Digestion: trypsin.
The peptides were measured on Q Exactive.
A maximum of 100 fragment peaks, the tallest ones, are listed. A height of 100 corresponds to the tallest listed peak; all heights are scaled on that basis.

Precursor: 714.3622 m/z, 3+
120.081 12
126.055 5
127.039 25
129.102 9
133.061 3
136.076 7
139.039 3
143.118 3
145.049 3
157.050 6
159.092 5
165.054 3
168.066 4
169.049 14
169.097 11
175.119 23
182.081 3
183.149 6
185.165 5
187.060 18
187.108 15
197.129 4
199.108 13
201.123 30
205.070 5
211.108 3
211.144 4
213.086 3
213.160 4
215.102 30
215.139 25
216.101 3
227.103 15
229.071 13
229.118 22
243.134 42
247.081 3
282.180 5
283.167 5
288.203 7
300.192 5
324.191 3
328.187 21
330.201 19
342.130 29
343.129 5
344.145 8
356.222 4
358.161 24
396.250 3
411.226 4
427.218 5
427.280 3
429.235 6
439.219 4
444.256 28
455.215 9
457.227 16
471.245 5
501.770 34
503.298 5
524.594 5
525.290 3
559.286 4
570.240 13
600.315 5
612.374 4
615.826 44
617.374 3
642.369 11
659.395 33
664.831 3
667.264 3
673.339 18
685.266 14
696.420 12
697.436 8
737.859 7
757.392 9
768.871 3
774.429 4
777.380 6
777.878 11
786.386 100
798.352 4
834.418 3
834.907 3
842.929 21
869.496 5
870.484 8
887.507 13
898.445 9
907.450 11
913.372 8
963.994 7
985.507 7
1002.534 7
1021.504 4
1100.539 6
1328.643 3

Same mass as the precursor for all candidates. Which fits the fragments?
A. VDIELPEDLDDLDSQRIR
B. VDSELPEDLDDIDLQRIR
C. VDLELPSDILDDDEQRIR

Candidate A.

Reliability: near certain, 99%
Annotation: 175.119 y1, 183.149 int. LP-CO, 187.108 a2, 199.108 int. PE-CO, 201.123 int. DI-CO, 211.144 int. LP, 215.102 b2, 215.139 int. IE-CO, 227.103 int. PE, 229.118 int. DI, 243.134 int. IE, 288.203 y2, 300.192 a3, 328.187 b3, 330.201 y5++, 342.130 int. PED, 344.145 int. DLD, 358.161 int. DIE, 427.280 y3-NH3, 429.235 a4, 439.219 b4-H2O, 444.256 y7++, 455.215 int. LPED, 457.227 b4, 471.245 int. DIEL, 501.770 y8++, 559.286 y9++, 570.240 int. PEDLD, 615.826 y10++, 642.369 y5-NH3, 659.395 y5, 664.831 y11-NH3++, 673.339 y11++, 685.266 int. PEDLDD, 737.859 y12++, 757.392 y6-NH3, 774.429 y6, 777.380 y13-H2O++, 777.878 y13-NH3++, 786.386 y13++, 834.418 y14-NH3++, 842.929 y14++, 869.496 y7-H2O, 870.484 y7-NH3, 887.507 y7, 898.445 y15-H2O++, 907.450 y15++, 963.994 y16++, 985.507 y8-NH3, 1002.534 y8, 1021.504 y17++, 1100.539 y9-NH3, 1328.643 y11-NH3